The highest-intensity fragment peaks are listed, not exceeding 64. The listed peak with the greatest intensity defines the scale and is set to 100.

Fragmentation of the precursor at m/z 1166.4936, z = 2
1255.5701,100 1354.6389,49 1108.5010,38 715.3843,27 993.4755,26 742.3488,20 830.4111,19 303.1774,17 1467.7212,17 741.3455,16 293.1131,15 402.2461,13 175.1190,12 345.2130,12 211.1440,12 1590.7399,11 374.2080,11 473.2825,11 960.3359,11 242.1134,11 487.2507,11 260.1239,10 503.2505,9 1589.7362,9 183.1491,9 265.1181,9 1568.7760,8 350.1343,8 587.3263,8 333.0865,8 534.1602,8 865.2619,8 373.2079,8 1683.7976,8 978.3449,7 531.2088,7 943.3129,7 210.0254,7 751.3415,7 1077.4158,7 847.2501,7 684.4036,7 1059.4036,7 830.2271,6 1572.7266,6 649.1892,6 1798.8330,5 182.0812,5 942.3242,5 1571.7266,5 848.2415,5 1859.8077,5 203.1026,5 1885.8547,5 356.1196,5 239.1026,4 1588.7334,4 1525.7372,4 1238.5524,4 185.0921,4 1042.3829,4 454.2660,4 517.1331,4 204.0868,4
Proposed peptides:
* DGC[+57.0215]NSDDTLVFDYDQNAVQR [high]
Chemical formula: C95H142N28O39S
Theoretical neutral mass: 2330.9710 Da
Error: +0.7 ppm
Explained intensity: 61%
Backbone bonds with an ion: 17 of 19
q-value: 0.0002
Protein match: ZP domain-containing protein (PLOB_00047135, A0ABN8PSH2)
Position in protein: 331-350
Stretches of unproven order: D1-C3
Assignments:
y_1 175.1190
y_2 303.1774
b_3 333.0865
y_3 402.2461
y_4 473.2825
b_5-NH3 517.1331
b_5 534.1602
y_5 587.3263
b_6 649.1892
y_6 715.3843
y_7 830.4111
b_8-H2O 847.2501
b_8-NH3 848.2415
b_8 865.2619
b_9-H2O 960.3359
b_9 978.3449
y_8 993.4755
b_10-H2O 1059.4036
b_10 1077.4158
y_9 1108.5010
y_10-NH3 1238.5524
y_10 1255.5701
y_11 1354.6389
y_12 1467.7212
y_13 1568.7760
y_14 1683.7976
y_15 1798.8330
y_16 1885.8547

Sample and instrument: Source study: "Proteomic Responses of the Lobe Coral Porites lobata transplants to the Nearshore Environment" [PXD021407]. Origin (species): Porites lobata. Conditions of this sample: material: coral fragment; extract: host S9 post-mitochondrial protein fraction, tryptic digest. Digestion: trypsin. The fragmentation method was HCD, and the measurements were made on Q Exactive.